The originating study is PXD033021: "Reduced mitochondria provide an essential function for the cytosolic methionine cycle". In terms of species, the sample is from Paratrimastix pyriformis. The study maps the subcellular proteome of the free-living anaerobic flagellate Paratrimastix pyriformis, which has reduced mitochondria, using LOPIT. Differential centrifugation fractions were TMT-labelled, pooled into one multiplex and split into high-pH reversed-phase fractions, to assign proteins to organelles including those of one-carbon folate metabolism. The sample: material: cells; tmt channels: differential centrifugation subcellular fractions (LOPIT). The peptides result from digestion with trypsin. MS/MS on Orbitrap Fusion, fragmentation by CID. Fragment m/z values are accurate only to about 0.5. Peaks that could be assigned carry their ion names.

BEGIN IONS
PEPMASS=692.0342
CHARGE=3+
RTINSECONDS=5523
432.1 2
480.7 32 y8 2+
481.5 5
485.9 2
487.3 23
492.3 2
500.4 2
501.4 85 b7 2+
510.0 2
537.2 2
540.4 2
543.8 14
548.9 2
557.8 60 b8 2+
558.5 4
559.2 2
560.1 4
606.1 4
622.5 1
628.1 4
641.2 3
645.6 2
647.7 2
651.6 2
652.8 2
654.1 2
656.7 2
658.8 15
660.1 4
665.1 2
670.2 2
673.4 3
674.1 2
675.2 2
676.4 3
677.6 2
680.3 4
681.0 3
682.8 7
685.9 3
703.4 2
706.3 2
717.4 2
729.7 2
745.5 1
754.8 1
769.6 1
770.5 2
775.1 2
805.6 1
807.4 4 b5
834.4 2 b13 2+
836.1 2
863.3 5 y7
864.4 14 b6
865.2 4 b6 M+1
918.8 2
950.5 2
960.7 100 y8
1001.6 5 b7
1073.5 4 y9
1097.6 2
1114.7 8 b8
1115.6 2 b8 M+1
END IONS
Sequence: (+229.16)-TVYLTGHIPPTEEMTR
Estimated probability: 99%
PTMs: a TMT 6/10/11-plex tag on the N-terminus | Monoisotopic mass: 2073.0768 Da | Cleavages seen: 6 of 15 | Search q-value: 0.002 | Measured neutral mass: 2073.081 Da | Residues the ladder does not order: T1-T5, P10-E13, M14-R16